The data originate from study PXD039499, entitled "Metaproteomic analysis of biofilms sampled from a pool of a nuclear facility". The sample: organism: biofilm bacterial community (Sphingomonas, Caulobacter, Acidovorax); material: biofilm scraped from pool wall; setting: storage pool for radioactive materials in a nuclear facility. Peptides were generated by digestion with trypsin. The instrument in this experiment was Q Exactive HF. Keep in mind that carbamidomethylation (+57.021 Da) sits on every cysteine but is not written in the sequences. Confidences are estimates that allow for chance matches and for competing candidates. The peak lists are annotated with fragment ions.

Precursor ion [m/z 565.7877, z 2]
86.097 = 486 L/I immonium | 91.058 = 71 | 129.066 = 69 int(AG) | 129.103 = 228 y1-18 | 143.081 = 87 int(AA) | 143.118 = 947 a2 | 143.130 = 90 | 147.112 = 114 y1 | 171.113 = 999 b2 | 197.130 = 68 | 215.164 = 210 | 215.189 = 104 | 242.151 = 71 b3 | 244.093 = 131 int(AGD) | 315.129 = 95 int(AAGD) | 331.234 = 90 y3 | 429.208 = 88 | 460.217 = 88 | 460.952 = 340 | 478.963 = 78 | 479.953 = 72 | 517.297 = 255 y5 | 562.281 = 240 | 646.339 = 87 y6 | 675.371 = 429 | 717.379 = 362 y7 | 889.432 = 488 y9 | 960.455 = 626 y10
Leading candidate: VAAGDAEADALK
Est. probability: 0.99
Elemental formula: C47H79N13O19 | Monoisotopic mass: 1129.5615 Da | Share of listed intensity explained: 73% | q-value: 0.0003 | Neutral mass: 1129.561 Da | Order taken from the database: V1-A2, G4-D5, A8-D9, A10-L11